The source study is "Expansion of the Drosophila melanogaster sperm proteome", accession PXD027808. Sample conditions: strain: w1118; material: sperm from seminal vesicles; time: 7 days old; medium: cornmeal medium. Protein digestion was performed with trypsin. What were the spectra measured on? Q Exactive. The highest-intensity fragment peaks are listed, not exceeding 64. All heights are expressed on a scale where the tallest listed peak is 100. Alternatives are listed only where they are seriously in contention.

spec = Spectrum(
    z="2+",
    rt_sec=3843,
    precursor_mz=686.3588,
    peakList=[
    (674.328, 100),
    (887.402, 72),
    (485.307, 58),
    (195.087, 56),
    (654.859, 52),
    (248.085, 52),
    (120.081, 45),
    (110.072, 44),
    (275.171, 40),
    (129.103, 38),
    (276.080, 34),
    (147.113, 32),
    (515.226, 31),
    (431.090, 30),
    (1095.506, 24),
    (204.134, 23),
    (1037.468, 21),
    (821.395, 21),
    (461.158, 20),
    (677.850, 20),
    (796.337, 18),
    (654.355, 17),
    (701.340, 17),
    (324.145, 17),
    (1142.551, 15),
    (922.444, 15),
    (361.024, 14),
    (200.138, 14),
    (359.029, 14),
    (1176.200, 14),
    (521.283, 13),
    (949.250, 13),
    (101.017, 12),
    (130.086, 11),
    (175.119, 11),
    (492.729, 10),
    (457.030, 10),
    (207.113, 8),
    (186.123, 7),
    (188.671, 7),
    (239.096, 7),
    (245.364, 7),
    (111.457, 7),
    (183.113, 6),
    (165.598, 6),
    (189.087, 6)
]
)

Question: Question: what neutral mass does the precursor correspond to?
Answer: Take the m/z, subtract 1.00728, multiply what remains by 2, and you get 1370.703 Da.

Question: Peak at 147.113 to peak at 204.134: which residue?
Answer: The interval measures 57.021 and matches glycine (G), residue mass 57.021.

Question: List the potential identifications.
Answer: HGFM[Oxidation]LVGEPLAGK [99%]

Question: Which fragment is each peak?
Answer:
147.113: y1
204.134: y2
275.171: y3
485.307: y5
195.087: b2
701.340: b6
887.402: b8
492.729: b9++
129.103: y1-H2O
130.086: y1-NH3
186.123: y2-H2O
654.355: y7-NH3
324.145: b3-H2O
677.850: p-NH3++
110.072: immonium H
120.081: immonium F

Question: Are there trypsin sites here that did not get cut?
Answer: None were missed.

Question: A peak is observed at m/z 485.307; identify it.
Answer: That's y5 at m/z 485.307, in other words the last 5 residues (PLAGK), charge 1+.